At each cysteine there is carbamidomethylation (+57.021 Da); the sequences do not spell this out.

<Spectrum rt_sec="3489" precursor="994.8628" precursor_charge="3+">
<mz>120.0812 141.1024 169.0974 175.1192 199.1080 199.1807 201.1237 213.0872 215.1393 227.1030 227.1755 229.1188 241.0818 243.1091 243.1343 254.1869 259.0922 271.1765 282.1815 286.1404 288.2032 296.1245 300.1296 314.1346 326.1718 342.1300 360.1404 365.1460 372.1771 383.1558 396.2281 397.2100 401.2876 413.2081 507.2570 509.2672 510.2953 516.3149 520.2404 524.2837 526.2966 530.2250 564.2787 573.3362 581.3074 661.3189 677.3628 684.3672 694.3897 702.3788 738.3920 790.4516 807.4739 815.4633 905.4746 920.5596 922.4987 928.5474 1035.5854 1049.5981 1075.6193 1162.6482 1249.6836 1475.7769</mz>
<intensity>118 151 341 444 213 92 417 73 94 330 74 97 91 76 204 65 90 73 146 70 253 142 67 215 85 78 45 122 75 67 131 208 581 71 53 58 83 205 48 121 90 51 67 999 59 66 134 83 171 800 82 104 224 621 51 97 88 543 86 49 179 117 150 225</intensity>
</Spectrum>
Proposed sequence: DIPAINQGLILEETPESSFLIEGDIIR (prob. 0.99)
Modified residues: none
Precursor mass error: +2.3 ppm
Bond coverage: 18 of 26
From protein: Astacin-like metalloendopeptidase (ASTL, Q6HA08)
Position in protein: 54-80
Organism: Homo sapiens
Observed mass: 2981.567 Da
Residues the ladder does not order: D1-I2, N6-L9, L11-T14, P15-E16
Matched peaks: imm F = 120.0812 | int(PA-CO) = 141.1024 | int(PA) = 169.0974 | y1 = 175.1192 | int(TP) = 199.1080 | int(LI-CO) = 199.1807 | a2 = 201.1237 | int(LE-CO) = 215.1393 | int(PE) = 227.1030 | int(LI) = 227.1755 | b2 = 229.1188 | int(EE-H2O) = 241.0818 | int(NQ) = 243.1091 | int(LE) = 243.1343 | int(EE) = 259.0922 | y2-NH3 = 271.1765 | int(IPA) = 282.1815 | int(GDI) = 286.1404 | y2 = 288.2032 | int(PES-H2O) = 296.1245 | int(NQG) = 300.1296 | int(PES) = 314.1346 | b3 = 326.1718 | int(EET-H2O) = 342.1300 | int(EET) = 360.1404 | int(LEE) = 372.1771 | int(PAIN) = 396.2281 | b4 = 397.2100 | y3 = 401.2876 | b5 = 510.2953 | y4 = 516.3149 | int(PAINQ) = 524.2837 | y5 = 573.3362 | int(PAINQG) = 581.3074 | int(PESSFL) = 661.3189 | y6-H2O = 684.3672 | y6 = 702.3788 | y13++ = 738.3920 | y7 = 815.4633 | b9-NH3 = 905.4746 | b9 = 922.4987 | y8 = 928.5474 | b10 = 1035.5854 | y9 = 1075.6193 | y10 = 1162.6482 | y11 = 1249.6836 | y13 = 1475.7769

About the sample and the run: Source organism: Homo sapiens. The protein sample was treated with trypsin for digestion. The fragmentation method was HCD.